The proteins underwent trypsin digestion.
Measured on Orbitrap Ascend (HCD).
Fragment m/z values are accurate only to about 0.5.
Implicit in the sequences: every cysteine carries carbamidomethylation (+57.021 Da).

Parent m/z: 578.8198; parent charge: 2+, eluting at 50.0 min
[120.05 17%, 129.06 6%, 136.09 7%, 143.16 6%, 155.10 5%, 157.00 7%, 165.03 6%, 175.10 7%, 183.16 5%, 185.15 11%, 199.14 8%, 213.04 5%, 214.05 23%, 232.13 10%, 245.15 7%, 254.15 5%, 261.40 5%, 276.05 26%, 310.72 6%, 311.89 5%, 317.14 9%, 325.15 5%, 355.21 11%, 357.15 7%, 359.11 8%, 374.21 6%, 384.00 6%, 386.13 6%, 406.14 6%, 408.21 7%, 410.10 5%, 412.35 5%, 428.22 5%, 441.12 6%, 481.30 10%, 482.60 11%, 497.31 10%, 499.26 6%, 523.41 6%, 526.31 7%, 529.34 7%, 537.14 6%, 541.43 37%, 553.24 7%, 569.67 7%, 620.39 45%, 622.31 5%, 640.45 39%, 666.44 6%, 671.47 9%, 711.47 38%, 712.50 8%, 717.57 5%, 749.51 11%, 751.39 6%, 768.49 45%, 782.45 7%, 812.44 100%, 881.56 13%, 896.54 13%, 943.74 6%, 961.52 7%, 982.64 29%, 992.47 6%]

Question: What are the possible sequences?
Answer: SSGLTAVWVAR[+10.0083] - firm

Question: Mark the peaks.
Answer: {"175.10": "b2+", "185.15": "y1+", "214.05": "b3-H2O+", "232.13": "b3+", "317.14": "a4+", "355.21": "y3+", "428.22": "b5-H2O+", "499.26": "b6-H2O+", "523.41": "y4-H2O+", "541.43": "y4+", "640.45": "y5+", "711.47": "y6+", "712.50": "y6+ M+1", "812.44": "y7+", "982.64": "y9+"}

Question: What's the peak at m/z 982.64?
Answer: Ion y9+ is the peak at m/z 982.64: the last 9 residues (GLTAVWVAR), charge 1+.

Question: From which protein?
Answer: Coatomer subunit alpha (COPA, P53621), residues 413 to 423.

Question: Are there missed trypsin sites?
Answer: Missed sites: 0.

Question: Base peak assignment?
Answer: m/z 812.44 is labelled y7+, which refers to the last 7 residues (TAVWVAR), charge 1+.